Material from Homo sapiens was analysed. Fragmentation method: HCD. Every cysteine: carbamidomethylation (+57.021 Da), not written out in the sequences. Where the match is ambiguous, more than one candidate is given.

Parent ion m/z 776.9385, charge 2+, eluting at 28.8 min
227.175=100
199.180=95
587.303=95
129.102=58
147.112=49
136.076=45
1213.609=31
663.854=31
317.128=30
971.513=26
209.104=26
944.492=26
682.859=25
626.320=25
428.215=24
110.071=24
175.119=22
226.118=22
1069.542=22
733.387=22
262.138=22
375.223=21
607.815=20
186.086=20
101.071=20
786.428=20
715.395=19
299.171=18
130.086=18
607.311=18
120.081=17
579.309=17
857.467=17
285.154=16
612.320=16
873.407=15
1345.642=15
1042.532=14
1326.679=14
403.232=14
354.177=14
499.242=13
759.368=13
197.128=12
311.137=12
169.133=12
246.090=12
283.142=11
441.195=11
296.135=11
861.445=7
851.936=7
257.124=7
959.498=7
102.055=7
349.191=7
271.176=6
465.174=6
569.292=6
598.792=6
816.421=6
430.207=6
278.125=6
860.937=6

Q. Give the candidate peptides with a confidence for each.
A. LLIGNANAAKPDLDK [99%]

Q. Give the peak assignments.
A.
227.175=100 b2
199.180=95 a2
587.303=95 y5
129.102=58 y1-18
147.112=49 y1
136.076=45 ?
1213.609=31 y12
663.854=31 y13(2+)
317.128=30 ?
971.513=26 y9
209.104=26 ?
944.492=26 ?
682.859=25 ?
626.320=25 ?
428.215=24 ?
110.071=24 ?
175.119=22 ?
226.118=22 ?
1069.542=22 ?
733.387=22 ?
262.138=22 y2
375.223=21 y3
607.815=20 y12(2+)+i
186.086=20 int. NA
101.071=20 ?
786.428=20 y7
715.395=19 y6
299.171=18 ?
130.086=18 y1-17
607.311=18 y12(2+)
120.081=17 ?
579.309=17 ?
857.467=17 y8
285.154=16 int. IGN
612.320=16 ?
873.407=15 ?
1345.642=15 ?
1042.532=14 ?
1326.679=14 y13
403.232=14 ?
354.177=14 ?
499.242=13 ?
759.368=13 ?
197.128=12 ?
311.137=12 ?
169.133=12 ?
246.090=12 ?
283.142=11 ?
441.195=11 int. PDLD
296.135=11 ?
861.445=7 ?
851.936=7 ?
257.124=7 int. ANA
959.498=7 ?
102.055=7 ?
349.191=7 ?
271.176=6 int. AAK
465.174=6 ?
569.292=6 y5-18
598.792=6 y12-17(2+)
816.421=6 ?
430.207=6 ?
278.125=6 ?
860.937=6 ?